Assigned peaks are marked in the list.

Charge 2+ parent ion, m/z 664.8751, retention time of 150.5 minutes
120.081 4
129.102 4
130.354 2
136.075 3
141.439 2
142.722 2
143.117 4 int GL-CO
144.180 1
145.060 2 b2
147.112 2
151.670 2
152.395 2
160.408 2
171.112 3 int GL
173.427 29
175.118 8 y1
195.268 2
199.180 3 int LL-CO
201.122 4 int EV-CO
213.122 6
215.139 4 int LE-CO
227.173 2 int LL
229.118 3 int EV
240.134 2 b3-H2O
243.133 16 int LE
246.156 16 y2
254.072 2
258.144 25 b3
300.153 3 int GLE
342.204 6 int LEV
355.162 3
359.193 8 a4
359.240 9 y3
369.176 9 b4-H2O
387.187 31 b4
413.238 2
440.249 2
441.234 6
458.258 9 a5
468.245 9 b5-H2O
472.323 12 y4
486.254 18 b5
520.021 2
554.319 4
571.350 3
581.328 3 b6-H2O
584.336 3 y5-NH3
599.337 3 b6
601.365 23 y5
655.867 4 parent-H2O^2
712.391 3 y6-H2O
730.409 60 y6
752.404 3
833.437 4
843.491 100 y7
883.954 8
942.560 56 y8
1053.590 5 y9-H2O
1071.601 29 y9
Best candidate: SGLEVLEELLAR
Match confidence: very strong
Modifications: none
Mass error: +0.7 ppm
Share of listed intensity explained: 83%
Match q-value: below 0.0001
Source protein: Stage 0 sporulation protein A homolog (CLOSTASPAR_03833, C0D3J2)
Location: 61-72
Species: [Clostridium] asparagiforme
Residues the ladder does not order: S1-G2

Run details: Study of urolithin metabolism by gut Enterocloster species. Cultures of E. asparagiformis, E. citroniae and E. pacaense were treated with urolithin M6 or DMSO vehicle, and untargeted proteomics was used to find proteins induced by the urolithin, leading to a 10-hydroxy urolithin dehydroxylase operon (uxd). Experimental condition: material: cell lysate; treatment: vehicle (DMSO); time: 4 h. Protease for the digest: trypsin. Data acquired on Orbitrap Fusion.